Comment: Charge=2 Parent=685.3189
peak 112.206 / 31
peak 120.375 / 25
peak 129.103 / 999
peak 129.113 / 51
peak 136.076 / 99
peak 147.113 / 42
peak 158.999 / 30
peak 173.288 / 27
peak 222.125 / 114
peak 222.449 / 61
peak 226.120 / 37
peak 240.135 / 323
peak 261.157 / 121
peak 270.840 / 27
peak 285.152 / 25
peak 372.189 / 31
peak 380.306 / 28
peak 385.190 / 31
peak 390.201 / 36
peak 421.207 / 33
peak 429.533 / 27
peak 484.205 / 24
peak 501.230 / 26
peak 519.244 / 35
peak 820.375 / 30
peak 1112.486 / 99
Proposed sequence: EKYEAMVEENK
Estimated confidence: 99%
Modified residues: none; Chemical formula: C58H92N14O22S; Calculated mass: 1368.6231 Da; Explained intensity: 78%; Bond coverage: 7 of 10; From protein: Maltose/galactoside acetyltransferase domain-containing protein (SMACR_08658, A0A8S8ZKL0); Location: 228-238; Taxon: Sordaria macrospora; Measured neutral mass: 1368.623 Da
Explained peaks: 147.113 = y1, 261.157 = y2, 390.201 = y3, 519.244 = y4, 820.375 = y7, 1112.486 = y9, 421.207 = b3, 129.103 = y1-H2O, 372.189 = y3-H2O, 501.230 = y4-H2O, 240.135 = b2-H2O, 136.076 = imm Y

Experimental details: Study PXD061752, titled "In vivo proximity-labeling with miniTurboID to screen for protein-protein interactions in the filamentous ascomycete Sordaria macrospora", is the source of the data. Sample organism: Sordaria macrospora. Digestion was done with trypsin. Acquisition was done on Q Exactive HF. Fragment m/z values are singly charged equivalents where a charge could be assigned, and as recorded otherwise.